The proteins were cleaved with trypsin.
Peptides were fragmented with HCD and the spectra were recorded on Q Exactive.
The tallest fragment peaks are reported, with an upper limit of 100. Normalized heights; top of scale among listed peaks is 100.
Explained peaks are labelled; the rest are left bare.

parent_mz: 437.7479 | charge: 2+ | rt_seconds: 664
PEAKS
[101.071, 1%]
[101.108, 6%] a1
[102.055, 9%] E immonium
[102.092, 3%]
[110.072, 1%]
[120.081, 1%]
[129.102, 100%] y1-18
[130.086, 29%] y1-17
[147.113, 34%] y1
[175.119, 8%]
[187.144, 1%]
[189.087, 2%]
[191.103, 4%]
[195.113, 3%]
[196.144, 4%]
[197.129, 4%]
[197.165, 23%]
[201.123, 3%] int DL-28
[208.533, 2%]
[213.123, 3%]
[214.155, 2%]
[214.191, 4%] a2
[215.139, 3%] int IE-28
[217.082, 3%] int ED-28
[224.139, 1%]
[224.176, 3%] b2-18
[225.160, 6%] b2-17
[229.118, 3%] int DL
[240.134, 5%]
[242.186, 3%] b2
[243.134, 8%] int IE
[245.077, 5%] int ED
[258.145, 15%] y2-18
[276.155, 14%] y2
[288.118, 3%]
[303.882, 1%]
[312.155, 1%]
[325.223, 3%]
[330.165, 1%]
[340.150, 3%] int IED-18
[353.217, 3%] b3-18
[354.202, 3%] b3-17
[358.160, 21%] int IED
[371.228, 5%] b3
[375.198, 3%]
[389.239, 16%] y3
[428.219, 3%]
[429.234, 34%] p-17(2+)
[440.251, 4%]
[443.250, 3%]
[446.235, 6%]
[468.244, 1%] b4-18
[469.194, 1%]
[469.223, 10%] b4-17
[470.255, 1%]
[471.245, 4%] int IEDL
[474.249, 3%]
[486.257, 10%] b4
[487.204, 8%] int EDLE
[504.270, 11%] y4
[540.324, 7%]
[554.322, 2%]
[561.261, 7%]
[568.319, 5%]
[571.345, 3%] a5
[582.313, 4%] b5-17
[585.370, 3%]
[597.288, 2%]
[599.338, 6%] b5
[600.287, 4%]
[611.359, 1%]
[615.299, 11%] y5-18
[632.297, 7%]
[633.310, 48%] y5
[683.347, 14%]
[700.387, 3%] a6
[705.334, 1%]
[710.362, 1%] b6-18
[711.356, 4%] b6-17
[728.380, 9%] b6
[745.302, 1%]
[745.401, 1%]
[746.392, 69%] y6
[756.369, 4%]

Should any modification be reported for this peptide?
The answer is no.

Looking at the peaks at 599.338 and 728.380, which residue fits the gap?
Gap of 129.042 observed, consistent with residue mass 129.043 for glutamate (E).

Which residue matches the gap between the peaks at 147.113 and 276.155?
The distance between the peaks is 129.042, which fits the residue mass of glutamate (E), 129.043.

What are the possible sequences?
KIEDLEK
Assignment confidence: 90%
Could also be: LKEDLEK [10%]
Another sequence also explains some of the peaks.

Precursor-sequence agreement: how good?
Error in ppm: +0.6 (calculated m/z 437.7477).